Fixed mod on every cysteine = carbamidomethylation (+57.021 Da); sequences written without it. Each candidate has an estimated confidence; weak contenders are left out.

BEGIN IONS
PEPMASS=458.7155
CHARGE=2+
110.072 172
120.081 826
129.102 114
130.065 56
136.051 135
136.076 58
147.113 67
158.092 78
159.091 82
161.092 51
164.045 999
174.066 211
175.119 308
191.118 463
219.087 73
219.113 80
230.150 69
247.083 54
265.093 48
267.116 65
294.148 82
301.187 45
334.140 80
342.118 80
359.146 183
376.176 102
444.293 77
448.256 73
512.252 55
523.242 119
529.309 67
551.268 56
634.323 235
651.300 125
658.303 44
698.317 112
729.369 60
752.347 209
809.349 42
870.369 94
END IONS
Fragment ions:
m/z 147.113: y1+ +K
m/z 294.148: y2+ +M(ox)
m/z 512.252: y4+ +FA
m/z 698.317: y6+ +GE
m/z 219.113: b2+ +AF
m/z 129.102: y1-H2O+
m/z 230.150: y2-CH4SO+
m/z 301.187: y3-CH4SO+
m/z 448.256: y4-CH4SO+
m/z 634.323: y6-CH4SO+
m/z 191.118: a2+
m/z 334.140: FGE internal
m/z 120.081: imm. F
Potential peptides:
* AFGEFAM(ox)K | very strong, 98%
Mods: oxidation on M7
Molecular formula: C42H61N9O12S
Precursor error: +0.4 ppm
Backbone bonds with an ion: 4 of 7
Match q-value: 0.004
Measured neutral mass: 915.416 Da
Order taken from the database: A1-F2, G3-E4, F5-A6

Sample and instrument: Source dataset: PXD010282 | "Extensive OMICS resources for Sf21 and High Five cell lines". Species in the dataset: Spodoptera frugiperda and Trichoplusia ni. Experimental condition: strain: Sf21; material: cells; extract: tryptic peptides, high pH reversed-phase prefractionated; method: MaxQuant Andromeda peak list, HCD FTMS. Peptides were generated by digestion with trypsin. These are deconvoluted peaks, so an ion of higher charge, the precursor included, can appear at its 1+ m/z.